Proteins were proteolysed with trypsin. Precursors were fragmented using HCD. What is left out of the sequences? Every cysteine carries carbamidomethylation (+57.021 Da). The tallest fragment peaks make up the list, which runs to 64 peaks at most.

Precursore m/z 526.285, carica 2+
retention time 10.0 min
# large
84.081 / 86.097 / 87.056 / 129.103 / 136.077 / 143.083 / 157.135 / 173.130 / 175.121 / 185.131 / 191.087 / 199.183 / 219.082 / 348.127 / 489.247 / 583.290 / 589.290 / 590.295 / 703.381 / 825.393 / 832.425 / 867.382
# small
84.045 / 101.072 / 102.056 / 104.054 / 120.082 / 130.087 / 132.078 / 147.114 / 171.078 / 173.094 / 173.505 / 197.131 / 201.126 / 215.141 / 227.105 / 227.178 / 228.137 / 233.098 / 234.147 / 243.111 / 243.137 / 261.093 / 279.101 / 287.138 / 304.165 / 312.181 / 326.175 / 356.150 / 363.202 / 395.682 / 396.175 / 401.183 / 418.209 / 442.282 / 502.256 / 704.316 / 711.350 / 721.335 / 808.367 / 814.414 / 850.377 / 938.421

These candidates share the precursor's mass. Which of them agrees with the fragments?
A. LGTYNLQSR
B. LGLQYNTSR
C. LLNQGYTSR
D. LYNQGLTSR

LLNQGYTSR, candidate C. Count the b and y ions that match: 1 for A, 2 for B, 6 for C and 2 for D.

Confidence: 99%
Marked peaks: [(175.121, "y1"), (363.202, "y3"), (583.290, "y5"), (711.350, "y6"), (825.393, "y7"), (227.178, "b2"), (808.367, "y7-NH3"), (199.183, "a2"), (84.045, "imm Q-NH3"), (86.097, "imm L/I"), (87.056, "imm N"), (101.072, "imm Q"), (136.077, "imm Y")]
Likely interfering peptide: SMELTANER [z=2] - b2 219.082, y2 304.165, b3 348.127, y3 418.209, y4 489.247, y5 590.295, y6 703.381, y7 832.425